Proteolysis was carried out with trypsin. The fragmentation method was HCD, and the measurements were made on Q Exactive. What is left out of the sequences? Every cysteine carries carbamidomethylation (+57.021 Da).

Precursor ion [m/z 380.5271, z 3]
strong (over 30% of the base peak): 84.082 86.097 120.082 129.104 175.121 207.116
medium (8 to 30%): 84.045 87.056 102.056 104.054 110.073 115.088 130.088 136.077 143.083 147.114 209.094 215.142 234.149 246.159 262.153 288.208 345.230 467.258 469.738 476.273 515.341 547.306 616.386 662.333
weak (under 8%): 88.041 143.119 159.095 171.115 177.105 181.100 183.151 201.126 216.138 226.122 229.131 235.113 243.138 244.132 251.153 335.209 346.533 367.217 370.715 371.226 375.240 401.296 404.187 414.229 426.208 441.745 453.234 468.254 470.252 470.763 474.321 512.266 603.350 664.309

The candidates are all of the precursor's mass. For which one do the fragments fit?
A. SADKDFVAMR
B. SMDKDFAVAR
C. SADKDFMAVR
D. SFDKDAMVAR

Candidate D.

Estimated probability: 0.99
Assigned peaks: 120.082 = immonium F | 207.116 = a2+ | 84.082 = immonium K-NH3 | 175.121 = y1+ | 345.230 = y3+ | 662.333 = y6+ | 246.159 = y2+ | 104.054 = immonium M | 547.306 = y5+ | 476.273 = y4+ | 235.113 = b2+ | 88.041 = immonium D | 664.309 = b6+ | 229.131 = y2-NH3+ | 453.234 = y8++